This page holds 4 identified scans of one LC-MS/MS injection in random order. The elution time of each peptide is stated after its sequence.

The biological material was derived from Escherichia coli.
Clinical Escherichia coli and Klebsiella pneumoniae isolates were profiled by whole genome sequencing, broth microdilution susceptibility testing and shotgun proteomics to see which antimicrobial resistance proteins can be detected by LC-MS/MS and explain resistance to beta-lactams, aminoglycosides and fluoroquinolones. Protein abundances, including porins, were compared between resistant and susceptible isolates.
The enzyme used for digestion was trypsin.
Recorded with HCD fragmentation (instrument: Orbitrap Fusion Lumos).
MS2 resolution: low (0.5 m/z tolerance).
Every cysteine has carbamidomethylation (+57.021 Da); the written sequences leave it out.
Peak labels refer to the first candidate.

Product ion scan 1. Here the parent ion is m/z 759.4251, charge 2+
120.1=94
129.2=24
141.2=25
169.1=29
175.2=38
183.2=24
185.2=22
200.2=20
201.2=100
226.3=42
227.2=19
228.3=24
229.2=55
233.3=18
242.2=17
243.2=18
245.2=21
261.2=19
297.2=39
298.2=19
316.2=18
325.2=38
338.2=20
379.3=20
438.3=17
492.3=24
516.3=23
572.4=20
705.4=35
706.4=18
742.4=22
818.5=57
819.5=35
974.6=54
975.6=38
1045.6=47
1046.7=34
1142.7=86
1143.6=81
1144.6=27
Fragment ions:
  175.2 y1 +R
  379.3 y3 +FG
  492.3 y4 +L
  705.4 y6 +NV
  818.5 y7 +I
  974.6 y9 +GV
  1045.6 y10 +A
  1142.7 y11 +P
  229.2 b2 +DI
  201.2 a2
  516.3 a5
  120.1 Imm-F
  706.4 y6 isotope
  819.5 y7 isotope
  975.6 y9 isotope
  1046.7 y10 isotope
Best match: DIFPAGVINVLFGR - 0.99
RT: 86.7 min

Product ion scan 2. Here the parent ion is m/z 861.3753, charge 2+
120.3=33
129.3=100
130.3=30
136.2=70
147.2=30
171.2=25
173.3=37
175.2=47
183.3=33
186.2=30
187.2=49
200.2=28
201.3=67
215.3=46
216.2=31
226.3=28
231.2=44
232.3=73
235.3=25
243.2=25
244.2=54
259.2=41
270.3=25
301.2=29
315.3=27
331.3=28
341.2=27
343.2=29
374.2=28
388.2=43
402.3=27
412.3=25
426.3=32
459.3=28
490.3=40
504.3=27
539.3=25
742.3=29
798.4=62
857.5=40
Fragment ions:
  175.2 y1 +R
  232.3 y2 +G
  331.3 y3 +V
  402.3 y4 +A
  259.2 b2 +(-17.03)-QF
  388.2 b3 +E
  459.3 b4 +A
  231.2 a2
  120.3 Imm-F
Best match: (-17.03)-QFEADNIDQM(+15.99)EAVGR - 0.99
RT: 46.1 min

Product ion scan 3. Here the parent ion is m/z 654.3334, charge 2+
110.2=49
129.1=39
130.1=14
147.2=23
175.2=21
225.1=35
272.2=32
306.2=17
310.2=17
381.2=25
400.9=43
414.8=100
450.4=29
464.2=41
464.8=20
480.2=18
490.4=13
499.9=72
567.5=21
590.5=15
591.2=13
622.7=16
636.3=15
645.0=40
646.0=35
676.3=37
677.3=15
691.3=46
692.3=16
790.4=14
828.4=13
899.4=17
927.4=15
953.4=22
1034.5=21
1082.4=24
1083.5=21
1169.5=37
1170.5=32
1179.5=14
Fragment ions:
  147.2 y1 +K
  310.2 y2 +Y
  381.2 y3 +A
  272.2 b2 +RD
  691.3 b6
  828.4 b7 +H
  414.8 b7²⁺
  927.4 b8 +V
  464.2 b8²⁺
  499.9 b9²⁺ +A
  567.5 y10-H2O²⁺
  129.1 a1
  899.4 a8
  480.2 y4 or b4-NH3
  645.0 prec-H2O²⁺
  110.2 Imm-H
  692.3 b6 isotope
Best match: RDPQGHHVAYK - 0.99
RT: 4.8 min

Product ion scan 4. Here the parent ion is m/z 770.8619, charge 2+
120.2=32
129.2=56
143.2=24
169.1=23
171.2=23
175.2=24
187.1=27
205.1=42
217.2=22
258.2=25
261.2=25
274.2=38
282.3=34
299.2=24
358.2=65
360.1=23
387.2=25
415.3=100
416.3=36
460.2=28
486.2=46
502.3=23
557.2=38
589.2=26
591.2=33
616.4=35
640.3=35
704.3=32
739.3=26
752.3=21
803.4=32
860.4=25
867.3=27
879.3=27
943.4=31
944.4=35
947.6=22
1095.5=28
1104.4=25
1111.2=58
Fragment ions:
  261.2 y3 +GGK
  358.2 y4 +P
  415.3 y5 +G
  486.2 y6 +A
  557.2 y7 +A
  704.3 y8 +M(+15.99)
  803.4 y9 +V
  205.1 b2 +FG
  591.2 b6
  129.2 y1-H2O
  387.2 b4-H2O
  187.1 b2-H2O or y2-NH3
  416.3 y5 isotope
Best match: FGISEGM(+15.99)VM(+15.99)AAGPGGK - 0.99
RT: 28.8 min